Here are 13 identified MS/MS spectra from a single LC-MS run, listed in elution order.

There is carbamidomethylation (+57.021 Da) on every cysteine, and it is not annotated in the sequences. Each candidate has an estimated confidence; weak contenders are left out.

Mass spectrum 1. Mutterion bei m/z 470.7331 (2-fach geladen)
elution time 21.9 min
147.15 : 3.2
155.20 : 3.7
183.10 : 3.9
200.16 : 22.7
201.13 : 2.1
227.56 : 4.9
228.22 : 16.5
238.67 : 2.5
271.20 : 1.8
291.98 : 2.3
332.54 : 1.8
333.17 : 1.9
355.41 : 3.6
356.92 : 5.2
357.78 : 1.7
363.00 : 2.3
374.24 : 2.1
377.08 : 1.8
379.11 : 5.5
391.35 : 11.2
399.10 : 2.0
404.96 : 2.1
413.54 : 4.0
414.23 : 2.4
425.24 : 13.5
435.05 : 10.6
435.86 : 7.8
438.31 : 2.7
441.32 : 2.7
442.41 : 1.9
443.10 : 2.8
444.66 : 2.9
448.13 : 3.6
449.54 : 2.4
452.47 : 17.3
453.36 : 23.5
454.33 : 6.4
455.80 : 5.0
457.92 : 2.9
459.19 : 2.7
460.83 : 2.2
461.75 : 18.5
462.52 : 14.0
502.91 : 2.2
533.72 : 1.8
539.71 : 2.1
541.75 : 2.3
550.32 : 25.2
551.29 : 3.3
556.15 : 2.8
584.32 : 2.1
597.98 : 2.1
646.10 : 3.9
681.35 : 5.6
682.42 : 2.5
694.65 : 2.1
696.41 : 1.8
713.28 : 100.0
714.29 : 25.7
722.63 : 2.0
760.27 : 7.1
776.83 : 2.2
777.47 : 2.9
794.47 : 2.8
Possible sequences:
* NLYSNAMK (confidence 90%)
Peak identities: 147.15 = y1 | 200.16 = a2 | 228.22 = b2 | 374.24 = b3-17 | 391.35 = b3 | 461.75 = parent-18^2 | 550.32 = y5 | 551.29 = y5 M+1 | 713.28 = y6 | 714.29 = y6 M+1 | 777.47 = b7-17 | 794.47 = b7

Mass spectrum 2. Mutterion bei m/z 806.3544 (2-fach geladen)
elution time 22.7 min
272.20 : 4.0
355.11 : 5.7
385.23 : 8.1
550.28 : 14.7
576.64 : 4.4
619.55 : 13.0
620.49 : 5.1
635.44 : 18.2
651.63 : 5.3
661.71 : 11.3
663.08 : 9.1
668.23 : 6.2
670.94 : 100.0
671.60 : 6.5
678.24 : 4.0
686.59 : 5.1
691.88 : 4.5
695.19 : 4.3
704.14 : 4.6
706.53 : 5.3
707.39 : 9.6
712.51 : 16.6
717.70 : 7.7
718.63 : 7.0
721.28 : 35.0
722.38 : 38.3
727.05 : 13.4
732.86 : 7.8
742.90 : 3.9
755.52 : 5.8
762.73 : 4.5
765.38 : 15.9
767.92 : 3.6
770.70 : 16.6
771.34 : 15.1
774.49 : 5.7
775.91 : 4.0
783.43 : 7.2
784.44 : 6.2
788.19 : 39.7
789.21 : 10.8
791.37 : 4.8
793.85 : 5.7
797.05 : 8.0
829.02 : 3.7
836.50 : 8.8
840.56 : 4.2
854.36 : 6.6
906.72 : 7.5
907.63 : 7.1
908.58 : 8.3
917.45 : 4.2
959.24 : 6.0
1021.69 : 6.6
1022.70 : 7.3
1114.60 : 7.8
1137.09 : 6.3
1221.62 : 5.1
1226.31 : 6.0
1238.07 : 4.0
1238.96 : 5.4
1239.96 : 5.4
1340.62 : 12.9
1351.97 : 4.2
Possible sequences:
* GITPEDYASQCNEK (confidence 99%)
Peak identities: 272.20 = b3 | 550.28 = y4 | 670.94 = y11^2 | 678.24 = y5 | 712.51 = y12-18^2 | 721.28 = y12^2 | 765.38 = y6 | 836.50 = y7 | 1114.60 = y9 | 1340.62 = y11

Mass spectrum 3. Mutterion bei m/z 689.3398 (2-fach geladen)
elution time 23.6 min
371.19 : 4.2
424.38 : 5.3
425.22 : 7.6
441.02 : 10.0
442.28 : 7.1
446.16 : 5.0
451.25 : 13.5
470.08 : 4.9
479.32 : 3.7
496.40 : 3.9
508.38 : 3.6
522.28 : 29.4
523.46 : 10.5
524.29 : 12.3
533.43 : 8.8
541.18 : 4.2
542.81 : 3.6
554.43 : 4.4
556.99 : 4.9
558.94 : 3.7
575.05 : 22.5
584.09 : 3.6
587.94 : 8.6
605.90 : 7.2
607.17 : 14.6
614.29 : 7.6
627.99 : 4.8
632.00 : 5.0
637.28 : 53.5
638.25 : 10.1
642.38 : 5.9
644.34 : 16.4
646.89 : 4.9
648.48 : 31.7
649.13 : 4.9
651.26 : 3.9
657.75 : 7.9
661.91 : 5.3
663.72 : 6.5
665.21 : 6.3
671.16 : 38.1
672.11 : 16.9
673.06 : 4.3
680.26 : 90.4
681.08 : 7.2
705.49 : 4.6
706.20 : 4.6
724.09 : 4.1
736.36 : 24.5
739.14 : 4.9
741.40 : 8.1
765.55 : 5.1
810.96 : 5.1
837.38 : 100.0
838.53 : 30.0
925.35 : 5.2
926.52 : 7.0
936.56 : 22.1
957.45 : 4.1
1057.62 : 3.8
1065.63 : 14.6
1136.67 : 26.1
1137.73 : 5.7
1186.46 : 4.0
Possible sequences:
* QLAEVTVDAM[Oxidation]ER (confidence 99%)
Peak identities: 424.38 = b4-18 | 425.22 = b4-17 | 442.28 = b4 | 451.25 = y3 | 522.28 = y4 | 523.46 = y4 M+1 | 524.29 = b5-17 | 533.43 = y9^2 | 637.28 = y5 | 638.25 = y5 M+1 | 642.38 = b6 | 680.26 = parent-18^2 | 736.36 = y6 | 741.40 = b7 | 837.38 = y7 | 838.53 = y7 M+1 | 936.56 = y8 | 1057.62 = b10-17 | 1065.63 = y9 | 1136.67 = y10 | 1137.73 = y10 M+1

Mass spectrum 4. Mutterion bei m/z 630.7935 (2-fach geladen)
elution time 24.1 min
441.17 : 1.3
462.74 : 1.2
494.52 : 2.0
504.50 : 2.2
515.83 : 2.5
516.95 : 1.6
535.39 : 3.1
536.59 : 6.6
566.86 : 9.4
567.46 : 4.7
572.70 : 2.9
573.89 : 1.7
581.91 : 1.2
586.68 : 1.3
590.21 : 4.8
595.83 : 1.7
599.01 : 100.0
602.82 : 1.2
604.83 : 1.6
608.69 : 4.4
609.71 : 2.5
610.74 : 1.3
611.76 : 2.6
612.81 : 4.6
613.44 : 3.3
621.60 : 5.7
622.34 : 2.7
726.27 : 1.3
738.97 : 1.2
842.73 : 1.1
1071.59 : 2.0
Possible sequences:
* [Acetyl]-M[Oxidation]FM[Oxidation]NKPFGSK (confidence 90%)
Peak identities: 535.39 = y5 | 536.59 = y9^2

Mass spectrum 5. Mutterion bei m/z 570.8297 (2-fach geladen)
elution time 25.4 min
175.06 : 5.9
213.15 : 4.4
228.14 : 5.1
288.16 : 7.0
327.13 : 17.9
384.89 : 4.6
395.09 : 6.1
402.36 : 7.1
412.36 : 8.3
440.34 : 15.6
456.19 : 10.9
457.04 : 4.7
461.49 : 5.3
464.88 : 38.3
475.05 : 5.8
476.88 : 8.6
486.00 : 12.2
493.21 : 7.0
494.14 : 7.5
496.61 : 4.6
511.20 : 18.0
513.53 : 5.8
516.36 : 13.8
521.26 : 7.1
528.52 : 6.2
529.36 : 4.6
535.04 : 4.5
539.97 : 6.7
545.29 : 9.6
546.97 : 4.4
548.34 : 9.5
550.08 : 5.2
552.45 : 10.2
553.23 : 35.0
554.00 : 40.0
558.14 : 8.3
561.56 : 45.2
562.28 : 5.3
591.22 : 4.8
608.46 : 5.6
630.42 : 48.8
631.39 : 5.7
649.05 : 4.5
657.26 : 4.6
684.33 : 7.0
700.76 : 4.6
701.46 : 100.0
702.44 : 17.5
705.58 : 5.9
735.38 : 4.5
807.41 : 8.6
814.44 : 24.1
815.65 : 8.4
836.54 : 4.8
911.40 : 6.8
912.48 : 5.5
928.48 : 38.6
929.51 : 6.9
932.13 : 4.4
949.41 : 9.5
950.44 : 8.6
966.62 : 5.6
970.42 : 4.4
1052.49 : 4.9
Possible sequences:
* VLNLANNNIR (confidence 99%)
Peak identities: 175.06 = y1 | 213.15 = b2 | 288.16 = y2 | 327.13 = b3 | 402.36 = y3 | 412.36 = a4 | 440.34 = b4 | 464.88 = y8^2 | 493.21 = b5-18 | 511.20 = b5 | 516.36 = y4 | 561.56 = parent-18^2 | 608.46 = b6-17 | 630.42 = y5 | 631.39 = y5 M+1 | 684.33 = y6-17 | 701.46 = y6 | 702.44 = y6 M+1 | 814.44 = y7 | 836.54 = b8-17 | 911.40 = y8-17 | 928.48 = y8 | 929.51 = y8 M+1 | 949.41 = b9-17 | 966.62 = b9

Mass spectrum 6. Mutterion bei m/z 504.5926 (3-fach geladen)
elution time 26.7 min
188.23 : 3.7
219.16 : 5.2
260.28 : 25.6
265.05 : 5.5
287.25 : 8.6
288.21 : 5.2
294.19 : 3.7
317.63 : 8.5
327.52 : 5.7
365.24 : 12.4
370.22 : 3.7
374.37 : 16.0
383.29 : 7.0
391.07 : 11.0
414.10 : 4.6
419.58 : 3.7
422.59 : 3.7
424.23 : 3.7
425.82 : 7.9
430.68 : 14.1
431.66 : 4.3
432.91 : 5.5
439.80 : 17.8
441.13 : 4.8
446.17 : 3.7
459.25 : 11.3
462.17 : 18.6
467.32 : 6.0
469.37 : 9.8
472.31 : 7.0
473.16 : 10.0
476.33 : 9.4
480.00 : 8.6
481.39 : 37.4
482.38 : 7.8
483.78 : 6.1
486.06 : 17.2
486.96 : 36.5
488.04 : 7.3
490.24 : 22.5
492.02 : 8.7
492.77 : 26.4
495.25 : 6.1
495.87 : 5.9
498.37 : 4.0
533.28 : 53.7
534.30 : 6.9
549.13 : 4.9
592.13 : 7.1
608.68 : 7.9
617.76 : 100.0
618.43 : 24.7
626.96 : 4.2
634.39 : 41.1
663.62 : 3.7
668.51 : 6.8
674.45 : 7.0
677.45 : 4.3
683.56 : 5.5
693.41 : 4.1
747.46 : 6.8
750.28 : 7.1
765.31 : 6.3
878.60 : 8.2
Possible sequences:
* GTKFDTDLTASDLK (confidence 99%)
Peak identities: 260.28 = y2 | 287.25 = b3 | 317.63 = y6^2 | 365.24 = y7-18^2 | 374.37 = y7^2 or b7-18^2 | 383.29 = b7^2 | 430.68 = b8-18^2 | 439.80 = b8^2 | 462.17 = y4 | 481.39 = b9-18^2 | 490.24 = b9^2 | 533.28 = y5 | 534.30 = y5 M+1 | 617.76 = b12-18^2 | 626.96 = b12^2 | 634.39 = y6 | 677.45 = y12^2 | 683.56 = b13^2 | 765.31 = b7 | 878.60 = b8

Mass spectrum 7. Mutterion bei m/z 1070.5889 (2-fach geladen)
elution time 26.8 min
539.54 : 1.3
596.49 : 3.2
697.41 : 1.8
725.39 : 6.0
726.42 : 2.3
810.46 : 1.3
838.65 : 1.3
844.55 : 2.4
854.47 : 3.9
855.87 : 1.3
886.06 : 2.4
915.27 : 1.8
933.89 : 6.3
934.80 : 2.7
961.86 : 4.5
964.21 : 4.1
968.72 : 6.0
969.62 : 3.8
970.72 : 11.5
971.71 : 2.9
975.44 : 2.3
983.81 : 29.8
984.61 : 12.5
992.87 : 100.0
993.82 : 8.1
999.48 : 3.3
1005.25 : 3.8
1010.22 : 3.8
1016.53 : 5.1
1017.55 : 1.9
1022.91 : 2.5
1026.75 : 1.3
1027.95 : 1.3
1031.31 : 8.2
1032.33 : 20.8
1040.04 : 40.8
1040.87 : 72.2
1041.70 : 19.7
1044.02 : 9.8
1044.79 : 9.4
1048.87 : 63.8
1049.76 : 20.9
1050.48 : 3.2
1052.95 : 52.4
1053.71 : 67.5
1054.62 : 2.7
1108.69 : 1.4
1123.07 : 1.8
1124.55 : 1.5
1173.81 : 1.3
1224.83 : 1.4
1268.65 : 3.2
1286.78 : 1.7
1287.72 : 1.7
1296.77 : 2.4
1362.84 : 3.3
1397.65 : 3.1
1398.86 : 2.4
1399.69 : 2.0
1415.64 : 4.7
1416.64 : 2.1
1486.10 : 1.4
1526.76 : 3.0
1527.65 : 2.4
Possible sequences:
* RGVIIGEENRPGTPIYNVR (confidence 99%)
Peak identities: 596.49 = b6 | 725.39 = b7 | 726.42 = b7 M+1 | 844.55 = y7-18 | 854.47 = b8 | 964.21 = y17^2 | 983.81 = b18^2 or y18-18^2 | 992.87 = y18^2 | 999.48 = y9-17 | 1016.53 = y9 | 1017.55 = y9 M+1 | 1268.65 = y11-18 | 1362.84 = b13-17 | 1397.65 = y12-18 | 1415.64 = y12 | 1416.64 = y12 M+1 | 1526.76 = y13-18

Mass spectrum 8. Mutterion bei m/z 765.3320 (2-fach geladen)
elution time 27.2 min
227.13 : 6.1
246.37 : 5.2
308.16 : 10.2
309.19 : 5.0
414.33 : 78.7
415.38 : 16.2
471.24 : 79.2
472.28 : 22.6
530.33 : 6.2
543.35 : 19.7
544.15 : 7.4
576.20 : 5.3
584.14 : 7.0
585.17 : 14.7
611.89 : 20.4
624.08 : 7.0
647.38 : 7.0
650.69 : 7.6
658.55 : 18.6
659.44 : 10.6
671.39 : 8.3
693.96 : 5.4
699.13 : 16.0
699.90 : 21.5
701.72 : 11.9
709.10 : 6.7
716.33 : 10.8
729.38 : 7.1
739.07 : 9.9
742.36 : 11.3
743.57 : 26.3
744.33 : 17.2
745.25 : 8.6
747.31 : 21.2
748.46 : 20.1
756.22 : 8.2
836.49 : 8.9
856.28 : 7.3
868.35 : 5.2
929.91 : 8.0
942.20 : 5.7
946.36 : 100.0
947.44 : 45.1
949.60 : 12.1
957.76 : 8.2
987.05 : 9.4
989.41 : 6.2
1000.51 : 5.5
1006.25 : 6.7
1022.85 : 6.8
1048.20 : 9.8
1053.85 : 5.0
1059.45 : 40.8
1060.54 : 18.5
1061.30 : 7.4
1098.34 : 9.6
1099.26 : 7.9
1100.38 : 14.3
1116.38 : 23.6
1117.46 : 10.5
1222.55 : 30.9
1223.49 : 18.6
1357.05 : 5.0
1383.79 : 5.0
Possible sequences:
* CFYICQDEPAAR (confidence 99%)
Peak identities: 246.37 = y2 | 308.16 = b2 | 414.33 = y4 | 415.38 = y4 M+1 | 471.24 = b3 | 472.28 = b3 M+1 | 530.33 = y9^2 | 543.35 = y5 | 611.89 = y10^2 | 658.55 = y6 | 659.44 = y6 M+1 | 716.33 = a5 | 744.33 = b5 | 745.25 = b5 M+1 | 756.22 = parent-18^2 | 946.36 = y8 | 947.44 = y8 M+1 | 1059.45 = y9 | 1060.54 = y9 M+1 | 1116.38 = b8 | 1117.46 = b8 M+1 | 1222.55 = y10 | 1223.49 = y10 M+1

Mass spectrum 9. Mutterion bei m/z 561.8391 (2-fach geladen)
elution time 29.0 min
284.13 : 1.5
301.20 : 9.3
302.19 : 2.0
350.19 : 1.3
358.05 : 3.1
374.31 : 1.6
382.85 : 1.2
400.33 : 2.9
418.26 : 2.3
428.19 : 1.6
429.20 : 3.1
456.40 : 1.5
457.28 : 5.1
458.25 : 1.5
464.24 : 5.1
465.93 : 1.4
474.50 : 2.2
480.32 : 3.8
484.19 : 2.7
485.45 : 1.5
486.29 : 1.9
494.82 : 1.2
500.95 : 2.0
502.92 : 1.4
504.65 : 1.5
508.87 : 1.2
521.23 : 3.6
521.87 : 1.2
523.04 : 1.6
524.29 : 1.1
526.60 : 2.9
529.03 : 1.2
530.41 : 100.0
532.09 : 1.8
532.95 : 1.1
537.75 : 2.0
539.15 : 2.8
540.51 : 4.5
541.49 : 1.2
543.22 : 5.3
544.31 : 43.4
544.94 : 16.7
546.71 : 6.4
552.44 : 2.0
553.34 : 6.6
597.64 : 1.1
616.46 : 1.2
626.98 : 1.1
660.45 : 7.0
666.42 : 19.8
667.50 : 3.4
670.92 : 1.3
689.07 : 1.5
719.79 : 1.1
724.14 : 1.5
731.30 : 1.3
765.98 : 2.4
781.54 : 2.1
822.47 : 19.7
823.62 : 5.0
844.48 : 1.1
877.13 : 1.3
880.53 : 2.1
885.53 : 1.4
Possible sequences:
* YHGVPLPIVK (confidence 99%)
Peak identities: 301.20 = b2 | 358.05 = b3 | 429.20 = a4 | 457.28 = b4 | 458.25 = b4 M+1 | 552.44 = y5-17 | 666.42 = y6 | 822.47 = y8 | 823.62 = y8 M+1

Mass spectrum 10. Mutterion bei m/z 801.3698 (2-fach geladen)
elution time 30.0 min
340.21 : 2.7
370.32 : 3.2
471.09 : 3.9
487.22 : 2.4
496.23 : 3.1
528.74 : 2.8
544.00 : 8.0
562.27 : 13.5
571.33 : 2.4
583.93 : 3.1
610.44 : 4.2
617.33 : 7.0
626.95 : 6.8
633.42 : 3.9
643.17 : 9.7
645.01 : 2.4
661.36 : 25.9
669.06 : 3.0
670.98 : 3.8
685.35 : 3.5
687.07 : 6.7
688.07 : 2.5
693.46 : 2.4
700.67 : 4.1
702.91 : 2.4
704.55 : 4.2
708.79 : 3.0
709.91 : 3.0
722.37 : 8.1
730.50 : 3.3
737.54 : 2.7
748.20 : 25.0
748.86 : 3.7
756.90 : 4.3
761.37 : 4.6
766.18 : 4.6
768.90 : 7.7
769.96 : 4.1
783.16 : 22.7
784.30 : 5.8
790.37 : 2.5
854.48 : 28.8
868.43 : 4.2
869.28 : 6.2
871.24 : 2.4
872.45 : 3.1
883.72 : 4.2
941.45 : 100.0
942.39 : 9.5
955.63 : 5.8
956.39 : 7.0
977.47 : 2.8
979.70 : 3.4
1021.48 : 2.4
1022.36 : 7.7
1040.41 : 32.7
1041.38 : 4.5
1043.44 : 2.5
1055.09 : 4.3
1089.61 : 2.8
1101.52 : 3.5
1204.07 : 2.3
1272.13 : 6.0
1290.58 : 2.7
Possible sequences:
* GFEEVVSPNM[Oxidation]FSSR (confidence 90%)
Peak identities: 496.23 = y4 | 562.27 = b5 | 633.42 = a6 | 643.17 = y5 | 661.36 = b6 | 730.50 = b7-18 | 748.20 = b7 | 854.48 = y7 | 941.45 = y8 | 1040.41 = y9 | 1041.38 = y9 M+1 | 1089.61 = b10-17

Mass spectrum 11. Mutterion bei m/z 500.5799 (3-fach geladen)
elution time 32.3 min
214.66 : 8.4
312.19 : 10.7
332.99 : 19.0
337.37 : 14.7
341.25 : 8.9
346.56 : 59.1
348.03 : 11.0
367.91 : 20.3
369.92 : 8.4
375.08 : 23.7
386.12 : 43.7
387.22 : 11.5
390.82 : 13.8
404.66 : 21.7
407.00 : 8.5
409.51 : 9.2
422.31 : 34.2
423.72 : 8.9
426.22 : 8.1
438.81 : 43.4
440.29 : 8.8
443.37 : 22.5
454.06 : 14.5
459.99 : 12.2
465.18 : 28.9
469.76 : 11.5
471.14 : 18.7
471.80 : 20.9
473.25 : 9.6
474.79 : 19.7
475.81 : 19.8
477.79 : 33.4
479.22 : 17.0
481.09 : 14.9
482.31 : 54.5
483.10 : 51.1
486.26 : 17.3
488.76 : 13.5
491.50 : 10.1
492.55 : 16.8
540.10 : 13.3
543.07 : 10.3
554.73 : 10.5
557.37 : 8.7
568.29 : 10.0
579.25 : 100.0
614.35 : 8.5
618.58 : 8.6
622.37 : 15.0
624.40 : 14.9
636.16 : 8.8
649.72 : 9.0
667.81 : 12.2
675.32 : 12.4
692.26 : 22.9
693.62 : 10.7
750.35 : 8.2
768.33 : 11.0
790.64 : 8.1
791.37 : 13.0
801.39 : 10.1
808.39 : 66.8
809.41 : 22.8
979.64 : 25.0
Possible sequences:
* M[Oxidation]AVNFIGEEAFQK (confidence 90%)
Peak identities: 346.56 = b6^2 | 404.66 = y7^2 | 422.31 = y3 | 579.25 = b5 | 622.37 = y5 | 692.26 = b6 | 808.39 = y7 | 809.41 = y7 M+1

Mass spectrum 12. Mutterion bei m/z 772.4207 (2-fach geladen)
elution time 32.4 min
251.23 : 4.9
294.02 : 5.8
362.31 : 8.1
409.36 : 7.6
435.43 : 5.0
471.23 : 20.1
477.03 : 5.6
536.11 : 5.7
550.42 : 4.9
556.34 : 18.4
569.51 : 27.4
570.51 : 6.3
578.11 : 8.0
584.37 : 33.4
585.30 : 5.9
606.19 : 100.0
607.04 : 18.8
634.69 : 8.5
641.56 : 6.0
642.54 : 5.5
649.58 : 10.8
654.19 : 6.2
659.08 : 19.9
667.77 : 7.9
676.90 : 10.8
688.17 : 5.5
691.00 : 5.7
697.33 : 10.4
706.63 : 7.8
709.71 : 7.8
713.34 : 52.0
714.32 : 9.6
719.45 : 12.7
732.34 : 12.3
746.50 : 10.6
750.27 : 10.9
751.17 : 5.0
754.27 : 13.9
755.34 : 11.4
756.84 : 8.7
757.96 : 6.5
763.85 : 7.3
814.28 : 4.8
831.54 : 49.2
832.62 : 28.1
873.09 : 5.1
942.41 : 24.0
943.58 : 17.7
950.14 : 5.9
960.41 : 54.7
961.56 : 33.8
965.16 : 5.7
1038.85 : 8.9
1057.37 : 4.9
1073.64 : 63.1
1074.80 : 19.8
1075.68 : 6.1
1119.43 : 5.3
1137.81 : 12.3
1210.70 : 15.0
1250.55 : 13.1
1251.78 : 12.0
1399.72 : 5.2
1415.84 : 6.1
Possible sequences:
* YGIHIEPQQALFK (confidence 99%)
Peak identities: 471.23 = b4 | 556.34 = a5 | 569.51 = b10^2 | 584.37 = b5 | 585.30 = b5 M+1 | 606.19 = y10^2 or y5 | 713.34 = b6 | 714.32 = b6 M+1 | 831.54 = y7 | 832.62 = y7 M+1 | 960.41 = y8 | 961.56 = y8 M+1 | 1073.64 = y9 | 1074.80 = y9 M+1 | 1119.43 = b10-18 | 1210.70 = y10 | 1250.55 = b11

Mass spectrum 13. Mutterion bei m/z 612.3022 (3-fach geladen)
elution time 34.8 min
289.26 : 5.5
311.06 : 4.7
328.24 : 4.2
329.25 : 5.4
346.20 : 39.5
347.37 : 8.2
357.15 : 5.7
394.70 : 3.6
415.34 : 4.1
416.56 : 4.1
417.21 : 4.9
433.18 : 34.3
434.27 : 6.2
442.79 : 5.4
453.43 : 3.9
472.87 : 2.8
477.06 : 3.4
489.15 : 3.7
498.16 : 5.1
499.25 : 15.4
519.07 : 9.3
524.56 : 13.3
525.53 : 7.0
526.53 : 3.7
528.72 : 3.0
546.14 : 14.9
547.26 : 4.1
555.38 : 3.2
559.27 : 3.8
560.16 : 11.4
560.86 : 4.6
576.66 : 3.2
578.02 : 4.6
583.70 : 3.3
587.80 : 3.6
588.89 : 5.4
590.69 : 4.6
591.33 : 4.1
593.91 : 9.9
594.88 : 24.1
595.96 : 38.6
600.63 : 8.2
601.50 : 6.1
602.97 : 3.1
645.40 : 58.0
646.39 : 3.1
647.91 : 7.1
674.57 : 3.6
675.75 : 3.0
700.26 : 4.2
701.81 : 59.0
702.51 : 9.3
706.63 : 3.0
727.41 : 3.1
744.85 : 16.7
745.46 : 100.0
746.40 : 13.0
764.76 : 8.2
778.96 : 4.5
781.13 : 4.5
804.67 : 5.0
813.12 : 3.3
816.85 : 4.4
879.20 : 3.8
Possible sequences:
* CINDNNFVAAAVLSGNR (confidence 90%)
Peak identities: 289.26 = y2 | 346.20 = y3 | 433.18 = y4 | 434.27 = y4 M+1 | 524.56 = b9^2 | 546.14 = y5 | 547.26 = y5 M+1 | 560.16 = b10^2 | 595.96 = b11^2 | 645.40 = y6 | 646.39 = y6 M+1 | 701.81 = b13^2 | 745.46 = b14^2

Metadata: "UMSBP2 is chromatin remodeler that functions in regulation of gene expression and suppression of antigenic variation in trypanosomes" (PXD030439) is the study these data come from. Sample organism: Trypanosoma brucei. Sample details: material: cell lysate; treatment: affinity pull-down with TbUMSBP2 bait; extract: high-salt eluate, SDS-PAGE gel band, tryptic digest. The enzyme used for digestion was trypsin. The spectra come from LTQ Orbitrap, and fragmentation was by CID. Fragment tolerance: 0.5 m/z.